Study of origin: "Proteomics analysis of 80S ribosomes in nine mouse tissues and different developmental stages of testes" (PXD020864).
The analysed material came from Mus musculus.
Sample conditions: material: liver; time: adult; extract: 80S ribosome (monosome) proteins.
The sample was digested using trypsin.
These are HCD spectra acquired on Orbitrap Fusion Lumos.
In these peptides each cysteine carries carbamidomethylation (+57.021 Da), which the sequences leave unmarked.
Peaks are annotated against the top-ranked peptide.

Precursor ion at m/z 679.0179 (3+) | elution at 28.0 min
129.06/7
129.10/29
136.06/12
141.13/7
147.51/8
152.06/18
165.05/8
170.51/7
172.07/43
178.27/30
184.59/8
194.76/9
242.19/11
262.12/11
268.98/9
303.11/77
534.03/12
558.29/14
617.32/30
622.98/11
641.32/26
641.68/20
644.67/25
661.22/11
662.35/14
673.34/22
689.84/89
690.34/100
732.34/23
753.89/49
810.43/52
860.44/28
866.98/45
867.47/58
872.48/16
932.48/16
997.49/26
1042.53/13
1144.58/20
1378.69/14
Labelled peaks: y4 = 617.32; y5 = 732.34; y6 = 860.44; y7 = 997.49; y8 = 1144.58; y9^2+ = 641.32; y10 = 1378.69; y10^2+ = 689.84; y11^2+ = 753.89; y12^2+ = 810.43; y13^2+ = 866.98; y14^2+ = 932.48; b2 = 172.07; b3 = 303.11; precursor-NH3^3+ = 673.34; int(LK) = 242.19; y10^2+ iso1 = 690.34; y13^2+ iso1 = 867.47
Leading candidate: NGMILKPHFHKDWQQR, probability 0.99
Formula: C92H139N29O22S
Calculated mass: 2034.0370 Da
Intensity explained: 71%
Backbone bonds with an ion: 11 of 15
Neutral mass: 2034.032 Da